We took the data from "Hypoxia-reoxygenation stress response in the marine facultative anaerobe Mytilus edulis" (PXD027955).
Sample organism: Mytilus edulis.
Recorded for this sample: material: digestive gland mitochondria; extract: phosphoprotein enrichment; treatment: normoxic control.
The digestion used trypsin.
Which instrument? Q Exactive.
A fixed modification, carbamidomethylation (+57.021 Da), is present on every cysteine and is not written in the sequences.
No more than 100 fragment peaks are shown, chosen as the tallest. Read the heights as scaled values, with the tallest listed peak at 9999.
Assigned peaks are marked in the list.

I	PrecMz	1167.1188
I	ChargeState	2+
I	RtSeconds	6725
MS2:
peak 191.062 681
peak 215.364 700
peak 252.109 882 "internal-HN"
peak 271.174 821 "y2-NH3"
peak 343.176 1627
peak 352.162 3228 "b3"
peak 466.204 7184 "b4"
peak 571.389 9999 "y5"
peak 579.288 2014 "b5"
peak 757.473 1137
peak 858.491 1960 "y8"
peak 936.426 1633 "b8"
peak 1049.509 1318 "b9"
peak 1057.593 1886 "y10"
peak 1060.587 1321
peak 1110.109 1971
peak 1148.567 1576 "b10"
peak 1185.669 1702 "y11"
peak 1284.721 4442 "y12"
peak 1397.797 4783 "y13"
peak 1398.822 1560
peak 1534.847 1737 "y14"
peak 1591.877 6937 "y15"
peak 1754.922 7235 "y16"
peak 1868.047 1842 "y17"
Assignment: DVHNIYGHLVQQATADGLILR
Assignment confidence: very high, 99%
Runners-up: none close
Mods: none | Theoretical neutral mass: 2332.2288 Da | Mass error: -2.5 ppm | Cleavages seen: 11 of 20 | Protein: Glucosidase II subunit alpha (MEDL_10364, A0A8S3QER1)